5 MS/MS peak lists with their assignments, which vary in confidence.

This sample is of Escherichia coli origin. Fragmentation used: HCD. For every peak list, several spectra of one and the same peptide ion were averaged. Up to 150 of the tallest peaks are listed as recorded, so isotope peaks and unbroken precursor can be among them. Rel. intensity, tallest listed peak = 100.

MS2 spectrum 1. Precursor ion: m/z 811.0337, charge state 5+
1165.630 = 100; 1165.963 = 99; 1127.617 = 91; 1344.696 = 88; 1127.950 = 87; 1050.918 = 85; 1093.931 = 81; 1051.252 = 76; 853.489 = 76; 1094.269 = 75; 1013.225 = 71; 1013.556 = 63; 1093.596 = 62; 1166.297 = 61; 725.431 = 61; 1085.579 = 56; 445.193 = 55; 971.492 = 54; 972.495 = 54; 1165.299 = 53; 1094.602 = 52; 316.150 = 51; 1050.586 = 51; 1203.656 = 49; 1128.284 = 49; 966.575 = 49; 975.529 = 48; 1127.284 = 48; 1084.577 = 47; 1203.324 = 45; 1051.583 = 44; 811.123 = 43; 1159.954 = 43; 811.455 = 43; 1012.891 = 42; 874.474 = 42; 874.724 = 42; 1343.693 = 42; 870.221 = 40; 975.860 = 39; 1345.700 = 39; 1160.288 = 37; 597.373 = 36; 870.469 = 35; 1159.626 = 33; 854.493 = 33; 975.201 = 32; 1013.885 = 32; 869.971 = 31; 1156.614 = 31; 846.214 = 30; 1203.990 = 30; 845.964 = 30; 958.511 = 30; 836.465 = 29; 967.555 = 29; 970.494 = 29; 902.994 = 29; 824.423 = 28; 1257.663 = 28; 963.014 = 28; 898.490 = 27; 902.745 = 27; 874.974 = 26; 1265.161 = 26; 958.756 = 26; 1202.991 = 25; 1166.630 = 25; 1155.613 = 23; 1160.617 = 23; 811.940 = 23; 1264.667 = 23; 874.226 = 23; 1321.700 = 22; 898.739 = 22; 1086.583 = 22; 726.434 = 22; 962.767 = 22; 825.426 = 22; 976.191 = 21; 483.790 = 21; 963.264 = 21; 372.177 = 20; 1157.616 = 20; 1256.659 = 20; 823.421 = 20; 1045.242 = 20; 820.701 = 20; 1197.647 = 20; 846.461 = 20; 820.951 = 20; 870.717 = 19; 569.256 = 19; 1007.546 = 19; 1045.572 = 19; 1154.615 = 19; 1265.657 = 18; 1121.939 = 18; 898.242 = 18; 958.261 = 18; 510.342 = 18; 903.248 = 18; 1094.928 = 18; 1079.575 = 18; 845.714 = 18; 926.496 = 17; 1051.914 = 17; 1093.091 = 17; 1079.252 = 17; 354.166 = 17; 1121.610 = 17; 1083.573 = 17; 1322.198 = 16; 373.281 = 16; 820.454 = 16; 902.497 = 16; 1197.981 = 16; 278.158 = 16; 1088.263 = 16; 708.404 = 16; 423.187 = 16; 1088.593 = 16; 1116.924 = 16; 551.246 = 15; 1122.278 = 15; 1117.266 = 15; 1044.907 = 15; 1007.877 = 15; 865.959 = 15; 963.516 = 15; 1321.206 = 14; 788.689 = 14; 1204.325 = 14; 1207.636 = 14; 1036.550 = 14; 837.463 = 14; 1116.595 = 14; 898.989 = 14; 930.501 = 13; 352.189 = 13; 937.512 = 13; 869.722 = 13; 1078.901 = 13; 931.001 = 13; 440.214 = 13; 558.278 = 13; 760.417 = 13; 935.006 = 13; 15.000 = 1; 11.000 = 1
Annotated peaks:
  316.150 b_3
  354.166 int. EEL-H2O
  372.177 int. EEL
  373.281 y_3
  445.193 b_4
  483.790 y_8^2+
  510.342 y_4
  558.278 b_5
  597.373 y_5
  708.404 y_6-NH3
  725.431 y_6
  726.434 y_6 iso1
  836.465 y_7-NH3
  837.463 y_7-NH3 iso1
  853.489 y_7
  854.493 y_7 iso1
  898.490 y_16^2+
  898.989 y_16^2+ iso1
  966.575 y_8
  975.201 y_25^3+
  975.529 y_25^3+ iso1
  975.860 y_25^3+ iso2
  976.191 y_25^3+ iso3
  1012.891 y_26^3+
  1013.225 y_26^3+ iso1
  1013.556 precursor^4+
  1050.586 y_27^3+
  1050.918 y_27^3+ iso1
  1051.252 y_27^3+ iso2
  1051.583 y_27^3+ iso3
  1085.579 y_19^2+
  1093.596 y_28^3+
  1093.931 y_28^3+ iso1
  1094.269 y_28^3+ iso2
  1094.602 y_28^3+ iso3
  1127.284 y_29^3+
  1127.617 y_29^3+ iso1
  1127.950 y_29^3+ iso2
  1128.284 y_29^3+ iso3
  1165.299 y_30^3+
  1165.630 y_30^3+ iso1
  1165.963 y_30^3+ iso2
  1166.297 y_30^3+ iso3
  1197.647 b_20-H2O^2+
  1202.991 y_31^3+
  1203.324 y_31^3+ iso1
  1203.656 y_31^3+ iso2
  1203.990 y_31^3+ iso3
  1264.667 b_33^3+
Best hit: SVEELNTELLNLLREQFNLRMQAASGQLQQSHLLK (99%)
Explained intensity: 49%
From protein: Large ribosomal subunit protein uL29 (rpmC, P0A7M6)

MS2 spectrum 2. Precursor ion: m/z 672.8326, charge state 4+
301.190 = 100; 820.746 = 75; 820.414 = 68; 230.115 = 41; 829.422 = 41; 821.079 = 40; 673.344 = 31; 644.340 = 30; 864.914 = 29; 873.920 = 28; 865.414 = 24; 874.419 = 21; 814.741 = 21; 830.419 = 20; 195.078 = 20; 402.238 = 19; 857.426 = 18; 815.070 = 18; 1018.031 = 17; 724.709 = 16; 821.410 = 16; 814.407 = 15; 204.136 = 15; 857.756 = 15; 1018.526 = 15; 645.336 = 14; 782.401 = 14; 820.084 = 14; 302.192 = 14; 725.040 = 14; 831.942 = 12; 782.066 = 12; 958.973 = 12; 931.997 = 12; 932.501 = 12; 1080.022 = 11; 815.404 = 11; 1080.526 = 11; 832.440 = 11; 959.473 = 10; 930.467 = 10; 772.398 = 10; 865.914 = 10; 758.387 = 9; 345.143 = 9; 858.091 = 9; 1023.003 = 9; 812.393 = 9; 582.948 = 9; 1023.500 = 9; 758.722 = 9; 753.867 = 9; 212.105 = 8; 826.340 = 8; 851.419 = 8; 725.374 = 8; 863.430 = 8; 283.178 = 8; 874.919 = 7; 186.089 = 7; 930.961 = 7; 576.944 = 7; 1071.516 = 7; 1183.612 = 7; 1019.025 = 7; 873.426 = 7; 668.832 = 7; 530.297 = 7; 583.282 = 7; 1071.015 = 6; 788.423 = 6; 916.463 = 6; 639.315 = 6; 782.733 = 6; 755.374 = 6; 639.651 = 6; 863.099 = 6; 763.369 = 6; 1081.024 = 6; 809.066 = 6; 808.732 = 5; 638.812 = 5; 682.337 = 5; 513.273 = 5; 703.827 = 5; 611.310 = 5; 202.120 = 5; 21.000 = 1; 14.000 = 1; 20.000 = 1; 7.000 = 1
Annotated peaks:
  186.089 int. GQ
  202.120 a_2
  204.136 y_2
  212.105 b_2-H2O
  230.115 b_2
  283.178 y_3-H2O
  301.190 y_3
  302.192 y_3 iso1
  345.143 b_3
  402.238 y_4
  513.273 y_5-NH3
  530.297 y_5
  582.948 b_17^3+
  583.282 b_17^3+ iso1
  644.340 y_6
  645.336 y_6 iso1
  682.337 b_20^3+
  703.827 b_13^2+
  724.709 y_21^3+
  725.040 y_21^3+ iso1
  725.374 y_21^3+ iso2
  755.374 y_7-NH3
  758.387 y_22^3+
  758.722 y_22^3+ iso1
  772.398 y_7
  782.066 y_23^3+
  782.401 y_23^3+ iso1
  782.733 y_23^3+ iso2
  788.423 y_15^2+
  812.393 y_8-NH3
  820.414 y_24^3+
  820.746 y_24^3+ iso1
  821.079 y_24^3+ iso2
  821.410 y_24^3+ iso3
  826.340 b_8
  829.422 y_8
  830.419 y_8 iso1
  831.942 y_16^2+
  832.440 y_16^2+ iso1
  863.099 y_25^3+
  863.430 y_25^3+ iso1
  864.914 b_17-H2O^2+
  865.414 b_17-H2O^2+ iso1
  865.914 b_17-H2O^2+ iso2
  873.920 b_17^2+
  874.419 b_17^2+ iso1
  874.919 b_17^2+ iso2
  930.467 b_18^2+
  930.961 b_18^2+ iso1
  931.997 y_18^2+
  932.501 y_18^2+ iso1
  958.973 b_19^2+
  959.473 b_19^2+ iso1
  1018.031 y_20^2+
  1018.526 y_20^2+ iso1
  1019.025 y_20^2+ iso2
  1023.003 b_20^2+
  1023.500 b_20^2+ iso1
  1071.015 b_21-H2O^2+
  1071.516 b_21-H2O^2+ iso1
  1080.022 b_21^2+
  1080.526 b_21^2+ iso1
  1081.024 b_21^2+ iso2
  1183.612 y_12
Best hit: TQDATHGN[Deamidated]SLSHRVPGSIGQNQTPGK (99%)
Explained intensity: 80%
From protein: Large ribosomal subunit protein uL3 (rplC, P60438)

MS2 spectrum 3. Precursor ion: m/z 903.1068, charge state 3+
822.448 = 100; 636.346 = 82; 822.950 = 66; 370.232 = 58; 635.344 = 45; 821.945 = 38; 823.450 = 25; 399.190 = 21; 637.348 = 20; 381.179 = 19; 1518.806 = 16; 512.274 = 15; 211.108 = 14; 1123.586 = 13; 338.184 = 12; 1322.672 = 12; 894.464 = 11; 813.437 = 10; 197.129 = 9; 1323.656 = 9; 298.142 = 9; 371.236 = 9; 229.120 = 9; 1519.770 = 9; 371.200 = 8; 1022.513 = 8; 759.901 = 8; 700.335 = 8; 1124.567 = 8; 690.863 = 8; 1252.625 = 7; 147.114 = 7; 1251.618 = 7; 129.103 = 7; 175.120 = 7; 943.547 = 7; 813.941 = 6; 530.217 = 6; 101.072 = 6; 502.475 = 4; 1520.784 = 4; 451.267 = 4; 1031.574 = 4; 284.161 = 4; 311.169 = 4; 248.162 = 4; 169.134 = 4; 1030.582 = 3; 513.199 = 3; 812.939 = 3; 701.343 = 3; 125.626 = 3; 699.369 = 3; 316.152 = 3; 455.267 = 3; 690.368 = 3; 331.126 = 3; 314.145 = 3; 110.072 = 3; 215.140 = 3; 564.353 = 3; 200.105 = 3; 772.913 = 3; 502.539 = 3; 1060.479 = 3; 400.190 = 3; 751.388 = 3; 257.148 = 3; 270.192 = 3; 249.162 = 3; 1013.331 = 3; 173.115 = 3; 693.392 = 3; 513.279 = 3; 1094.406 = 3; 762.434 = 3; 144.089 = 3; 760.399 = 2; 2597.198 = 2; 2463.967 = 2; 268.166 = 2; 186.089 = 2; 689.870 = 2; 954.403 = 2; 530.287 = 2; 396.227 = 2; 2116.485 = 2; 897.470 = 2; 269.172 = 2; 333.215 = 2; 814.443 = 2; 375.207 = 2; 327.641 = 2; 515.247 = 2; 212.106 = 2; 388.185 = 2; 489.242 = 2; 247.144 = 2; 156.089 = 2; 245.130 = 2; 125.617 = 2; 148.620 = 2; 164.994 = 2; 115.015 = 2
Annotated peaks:
  101.072 Q immonium
  175.120 y_1
  211.108 b_2-H2O
  229.120 b_2
  268.166 int. PVA
  298.142 b_3-H2O
  316.152 b_3
  331.126 int. NSE
  338.184 y_2
  396.227 int. AQPV
  399.190 b_4-H2O
  400.190 b_4-H2O iso1
  451.267 y_3
  512.274 b_5-H2O
  513.279 b_5-H2O iso1
  530.287 b_5
  564.353 y_4
  693.392 y_5
  751.388 y_13-NH3^2+
  759.901 y_13^2+
  760.399 y_13^2+ iso1
  894.464 y_7
  1123.586 y_9
  1322.672 y_11
  1323.656 y_11 iso1
  1518.806 y_13
Best hit: [Acetyl]-SVSTLESEN[Deamidated]AQPVAQTQNSELIYR (95%)
Explained intensity: 21%
From protein: Xanthine permease XanP (xanP, P0AGM9)

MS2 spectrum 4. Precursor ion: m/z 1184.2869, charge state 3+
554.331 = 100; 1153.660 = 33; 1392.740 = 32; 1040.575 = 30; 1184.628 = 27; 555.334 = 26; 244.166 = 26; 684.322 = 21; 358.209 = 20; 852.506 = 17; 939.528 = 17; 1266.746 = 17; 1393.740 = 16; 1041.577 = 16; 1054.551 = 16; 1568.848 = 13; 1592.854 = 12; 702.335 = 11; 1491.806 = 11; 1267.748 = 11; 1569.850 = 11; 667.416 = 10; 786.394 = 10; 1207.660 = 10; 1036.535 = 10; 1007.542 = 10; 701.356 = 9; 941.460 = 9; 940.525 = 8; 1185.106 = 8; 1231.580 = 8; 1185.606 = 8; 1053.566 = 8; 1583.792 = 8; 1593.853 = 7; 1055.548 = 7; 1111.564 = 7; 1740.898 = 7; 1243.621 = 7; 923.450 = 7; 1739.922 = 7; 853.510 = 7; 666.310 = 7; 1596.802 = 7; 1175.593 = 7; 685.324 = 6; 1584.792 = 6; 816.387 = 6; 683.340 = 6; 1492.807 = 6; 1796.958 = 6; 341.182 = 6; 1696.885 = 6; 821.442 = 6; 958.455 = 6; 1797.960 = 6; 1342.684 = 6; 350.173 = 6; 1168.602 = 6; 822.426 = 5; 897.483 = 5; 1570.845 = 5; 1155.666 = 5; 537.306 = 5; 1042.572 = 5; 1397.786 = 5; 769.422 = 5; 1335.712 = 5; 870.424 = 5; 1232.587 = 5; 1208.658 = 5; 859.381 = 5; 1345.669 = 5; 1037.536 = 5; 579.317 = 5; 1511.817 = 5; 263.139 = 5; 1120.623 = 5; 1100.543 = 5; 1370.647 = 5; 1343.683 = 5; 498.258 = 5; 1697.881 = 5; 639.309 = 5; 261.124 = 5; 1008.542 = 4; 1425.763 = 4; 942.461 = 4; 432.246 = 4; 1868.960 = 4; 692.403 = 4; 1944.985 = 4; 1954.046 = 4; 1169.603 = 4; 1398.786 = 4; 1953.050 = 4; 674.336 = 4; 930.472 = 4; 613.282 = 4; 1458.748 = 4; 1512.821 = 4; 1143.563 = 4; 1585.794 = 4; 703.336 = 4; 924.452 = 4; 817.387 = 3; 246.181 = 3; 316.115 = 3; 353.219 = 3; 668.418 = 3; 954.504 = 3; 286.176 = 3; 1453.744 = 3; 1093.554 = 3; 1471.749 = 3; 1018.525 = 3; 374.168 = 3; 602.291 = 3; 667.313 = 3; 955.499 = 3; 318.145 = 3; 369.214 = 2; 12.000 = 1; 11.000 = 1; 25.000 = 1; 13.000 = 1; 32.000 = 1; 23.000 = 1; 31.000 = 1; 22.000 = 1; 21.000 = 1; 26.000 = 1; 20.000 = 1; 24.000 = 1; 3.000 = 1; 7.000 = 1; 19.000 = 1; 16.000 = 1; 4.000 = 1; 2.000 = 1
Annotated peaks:
  244.166 y_2
  261.124 int. PY
  263.139 int. YV
  286.176 b_3
  316.115 int. EN[Deamidated]A
  318.145 int. GPY
  341.182 y_3-NH3
  353.219 int. PAAI
  358.209 y_3
  369.214 b_4-H2O
  374.168 int. TSGQ
  498.258 b_5-H2O
  537.306 y_5-NH3
  554.331 y_5
  555.334 y_5 iso1
  613.282 b_6-H2O
  667.416 y_6
  668.418 y_6 iso1
  674.336 a_7
  684.322 b_7-H2O
  685.324 b_7-H2O iso1
  702.335 b_7
  703.336 b_7 iso1
  870.424 b_9
  923.450 b_10-H2O
  924.452 b_10-H2O iso1
  939.528 y_9
  940.525 y_9 iso1
  941.460 b_10
  942.461 b_10 iso1
  1036.535 b_11-H2O
  1037.536 b_11-H2O iso1
  1040.575 y_10
  1041.577 y_10 iso1
  1042.572 y_10 iso2
  1054.551 b_11
  1055.548 b_11 iso1
  1093.554 b_12-H2O
  1111.564 b_12
  1153.660 y_11
  1266.746 y_12
  1267.748 y_12 iso1
  1397.786 y_13
  1398.786 y_13 iso1
  1511.817 y_14
  1512.821 y_14 iso1
  1568.848 y_15
  1569.850 y_15 iso1
  1570.845 y_15 iso2
  1796.958 y_17
  1797.960 y_17 iso1
  1953.050 y_19
  1954.046 y_19 iso1
Best hit: TIATEN[Deamidated]APAAIGPYVQGVDLGNMIITSGQIPVNPK (99%)
Explained intensity: 55%
From protein: 2-iminobutanoate/2-iminopropanoate deaminase (ridA, P0AF93)

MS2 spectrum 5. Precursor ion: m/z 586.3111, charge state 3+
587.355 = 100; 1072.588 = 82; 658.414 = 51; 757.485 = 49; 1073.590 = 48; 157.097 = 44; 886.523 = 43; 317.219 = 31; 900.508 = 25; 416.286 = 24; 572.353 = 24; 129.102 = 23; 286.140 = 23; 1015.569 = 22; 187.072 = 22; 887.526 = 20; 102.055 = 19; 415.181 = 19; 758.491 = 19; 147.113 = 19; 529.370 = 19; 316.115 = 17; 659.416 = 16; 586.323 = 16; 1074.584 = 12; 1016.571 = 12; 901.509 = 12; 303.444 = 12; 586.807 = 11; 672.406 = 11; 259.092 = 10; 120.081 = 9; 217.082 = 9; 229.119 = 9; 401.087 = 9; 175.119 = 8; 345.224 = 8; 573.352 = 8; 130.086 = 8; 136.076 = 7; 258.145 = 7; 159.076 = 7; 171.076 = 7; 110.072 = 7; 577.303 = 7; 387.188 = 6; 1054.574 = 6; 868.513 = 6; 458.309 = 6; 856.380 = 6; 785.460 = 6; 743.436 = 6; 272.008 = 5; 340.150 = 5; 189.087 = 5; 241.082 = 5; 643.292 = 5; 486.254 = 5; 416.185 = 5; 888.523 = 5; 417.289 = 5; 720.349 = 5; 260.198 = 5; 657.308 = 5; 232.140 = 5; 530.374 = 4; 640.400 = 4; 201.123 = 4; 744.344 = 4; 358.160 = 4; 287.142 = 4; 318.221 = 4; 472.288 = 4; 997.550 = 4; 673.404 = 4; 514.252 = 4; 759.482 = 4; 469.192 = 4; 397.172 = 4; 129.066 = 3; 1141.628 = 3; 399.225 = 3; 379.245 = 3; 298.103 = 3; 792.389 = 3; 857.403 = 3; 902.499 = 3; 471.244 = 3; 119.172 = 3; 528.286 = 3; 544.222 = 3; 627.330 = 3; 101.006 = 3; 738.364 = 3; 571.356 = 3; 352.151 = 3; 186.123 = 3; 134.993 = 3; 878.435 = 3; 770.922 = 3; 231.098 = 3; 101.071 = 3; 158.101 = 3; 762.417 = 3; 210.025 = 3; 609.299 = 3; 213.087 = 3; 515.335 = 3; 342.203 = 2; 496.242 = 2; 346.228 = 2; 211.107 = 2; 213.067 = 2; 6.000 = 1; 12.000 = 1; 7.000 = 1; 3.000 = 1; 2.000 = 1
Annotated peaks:
  101.071 Q immonium
  175.119 y_1
  189.087 a_2
  217.082 b_2
  232.140 y_2
  345.224 y_3
  346.228 y_3 iso1
  458.309 y_4
  572.353 y_5
  573.352 y_5 iso1
  744.344 b_7
  762.417 y_14-NH3^2+
  770.922 y_14^2+
  785.460 y_7
  1141.628 y_10
Best hit: TDGDKVQIN[Deamidated]NVNILGR (75%) or TDGDKVQINN[Deamidated]VNILGR (5%) or TDGDKVQINNVN[Deamidated]ILGR (5%)